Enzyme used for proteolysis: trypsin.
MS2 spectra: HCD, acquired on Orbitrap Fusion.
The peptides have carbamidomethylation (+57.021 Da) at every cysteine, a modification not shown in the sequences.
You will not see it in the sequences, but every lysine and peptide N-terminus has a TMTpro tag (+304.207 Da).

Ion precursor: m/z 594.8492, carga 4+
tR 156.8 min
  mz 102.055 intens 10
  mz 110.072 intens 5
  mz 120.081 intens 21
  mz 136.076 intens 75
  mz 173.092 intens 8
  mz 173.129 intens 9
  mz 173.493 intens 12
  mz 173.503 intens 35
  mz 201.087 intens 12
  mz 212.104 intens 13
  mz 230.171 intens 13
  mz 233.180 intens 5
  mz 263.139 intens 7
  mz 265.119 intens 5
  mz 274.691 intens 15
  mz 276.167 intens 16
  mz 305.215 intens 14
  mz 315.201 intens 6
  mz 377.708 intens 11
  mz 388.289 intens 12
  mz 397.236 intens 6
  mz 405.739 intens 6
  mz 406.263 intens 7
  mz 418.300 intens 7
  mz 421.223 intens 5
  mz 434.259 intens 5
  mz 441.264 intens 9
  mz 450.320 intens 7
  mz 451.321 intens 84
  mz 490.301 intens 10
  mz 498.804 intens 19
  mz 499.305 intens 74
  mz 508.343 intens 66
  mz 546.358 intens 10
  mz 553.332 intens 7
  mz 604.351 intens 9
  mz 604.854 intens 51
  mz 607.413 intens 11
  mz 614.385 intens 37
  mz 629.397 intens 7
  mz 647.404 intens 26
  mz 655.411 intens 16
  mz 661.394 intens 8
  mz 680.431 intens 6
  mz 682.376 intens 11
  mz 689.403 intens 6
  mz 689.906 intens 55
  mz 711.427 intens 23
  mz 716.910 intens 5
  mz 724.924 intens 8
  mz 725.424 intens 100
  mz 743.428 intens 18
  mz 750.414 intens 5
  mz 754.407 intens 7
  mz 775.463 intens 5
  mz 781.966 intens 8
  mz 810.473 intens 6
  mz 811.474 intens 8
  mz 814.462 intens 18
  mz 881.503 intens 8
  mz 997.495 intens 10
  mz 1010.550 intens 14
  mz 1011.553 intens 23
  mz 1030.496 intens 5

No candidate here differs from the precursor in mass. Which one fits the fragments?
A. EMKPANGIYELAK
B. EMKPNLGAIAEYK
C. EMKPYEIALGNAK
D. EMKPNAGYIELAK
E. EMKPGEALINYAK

B, that is, EMKPNLGAIAEYK.

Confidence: 0.99
Assigned peaks: 451.32 y1; 614.39 y2; 743.43 y3; 814.46 y4; 434.26 b1; 499.31 b3++; 604.85 b5++; 661.39 b6++; 689.91 b7++; 725.42 b8++; 781.97 b9++; 490.30 b3-H2O++; 716.91 b8-NH3++; 406.26 a1; 173.09 internal-AE-CO; 201.09 internal-AE; 212.10 internal-PN; 102.06 immonium E; 136.08 immonium Y; 305.22 tag ion